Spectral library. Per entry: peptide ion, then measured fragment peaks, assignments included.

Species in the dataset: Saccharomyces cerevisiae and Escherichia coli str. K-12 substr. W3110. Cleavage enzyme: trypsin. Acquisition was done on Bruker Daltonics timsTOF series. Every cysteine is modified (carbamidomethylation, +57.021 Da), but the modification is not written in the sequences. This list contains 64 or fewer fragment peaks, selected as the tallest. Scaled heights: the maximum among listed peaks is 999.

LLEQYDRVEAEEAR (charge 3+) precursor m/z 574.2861
240.137 15
247.155 15
247.188 15
293.088 17
330.186 22
338.215 15
347.160 13
348.181 27
385.219 15 int RVE
399.223 26
414.275 14
435.195 15 int YDR
442.266 29
447.259 19
504.239 24 y4
532.572 14
537.765 29 y9 2+
538.799 22
547.310 17
547.940 13
551.980 21
559.308 15
576.272 18
610.288 14 y10-H2O 2+
631.378 33
641.867 160
646.339 14
674.307 36
686.399 16
690.431 13
729.388 18
767.374 13
791.369 17
803.388 17 y7
804.383 261 y13 2+
808.482 13
852.431 16
942.470 21 y8-NH3
959.490 126 y8
965.438 19
965.527 35
991.419 13
1049.580 20
1057.493 27 y9-NH3
1092.506 13
1103.464 17
1120.476 25
1220.552 27 y10-NH3
1237.575 202 y10
1249.522 21
1348.621 87 y11-NH3
1365.635 339 y11
1407.631 101
1411.770 203
1452.662 31
1459.627 55
1476.670 163 y12-H2O
1494.677 999 y12
1499.669 13
1539.864 147
1590.722 46 y13-NH3
1607.757 504 y13
1612.779 24
1723.985 80
Probability: 99%